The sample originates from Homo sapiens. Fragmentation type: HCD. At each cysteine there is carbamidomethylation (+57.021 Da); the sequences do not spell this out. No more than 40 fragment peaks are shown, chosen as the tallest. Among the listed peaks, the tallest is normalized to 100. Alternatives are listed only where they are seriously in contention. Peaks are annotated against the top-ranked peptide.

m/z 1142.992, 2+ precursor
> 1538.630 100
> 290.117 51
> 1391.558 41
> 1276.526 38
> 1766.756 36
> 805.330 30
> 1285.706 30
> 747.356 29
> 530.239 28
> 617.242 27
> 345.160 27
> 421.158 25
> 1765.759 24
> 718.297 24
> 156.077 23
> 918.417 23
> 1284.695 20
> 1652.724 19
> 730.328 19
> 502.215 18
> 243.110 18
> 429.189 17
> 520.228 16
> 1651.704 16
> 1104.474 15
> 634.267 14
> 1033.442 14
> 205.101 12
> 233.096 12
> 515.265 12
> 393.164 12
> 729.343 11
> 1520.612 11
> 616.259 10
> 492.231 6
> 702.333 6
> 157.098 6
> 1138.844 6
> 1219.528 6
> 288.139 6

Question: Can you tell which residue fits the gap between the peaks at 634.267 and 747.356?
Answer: Delta = 113.089; match: leucine or isoleucine (L/I) (residue mass 113.084).

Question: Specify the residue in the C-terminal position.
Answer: H = histidine.

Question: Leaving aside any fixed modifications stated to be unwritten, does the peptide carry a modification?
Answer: Yes. Modification(s): deamidation on N9.

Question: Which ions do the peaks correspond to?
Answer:
| m/z | ion |
|---|---|
| 156.077 | y1 |
| 205.101 | a2 |
| 233.096 | b2 |
| 243.110 | y2 |
| 288.139 | GMV internal |
| 290.117 | b3 |
| 345.160 | MVN internal |
| 393.164 | a4 |
| 421.158 | b4 |
| 429.189 | y3 |
| 492.231 | a5 |
| 502.215 | b5-H2O |
| 520.228 | b5 |
| 530.239 | y4 |
| 616.259 | b6-H2O |
| 617.242 | b6-NH3 |
| 634.267 | b6 |
| 718.297 | y6 |
| 729.343 | b7-H2O |
| 730.328 | b7-NH3 |
| 747.356 | b7 |
| 805.330 | y7 |
| 918.417 | y8 |
| 1033.442 | y9 |
| 1104.474 | y10 |
| 1276.526 | y12 |
| 1391.558 | y13 |
| 1520.612 | y14-H2O |
| 1538.630 | y14 |
| 1651.704 | y15 |
| 1765.759 | y16 |
| 1766.756 | y16 13C |

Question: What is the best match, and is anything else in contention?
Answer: TMGMVNIFN[+0.9840]GDADLSGMTWSH (99%)

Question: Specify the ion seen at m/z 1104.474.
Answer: m/z 1104.474 represents y10, namely the last 10 residues (ADLSGMTWSH), charge 1+.

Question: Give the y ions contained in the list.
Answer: y1, y2, y3, y4, y6, y7, y8, y9, y10, y12, y13, y14, y15 and y16.

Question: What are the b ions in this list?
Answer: b2, b3, b4, b5, b6 and b7.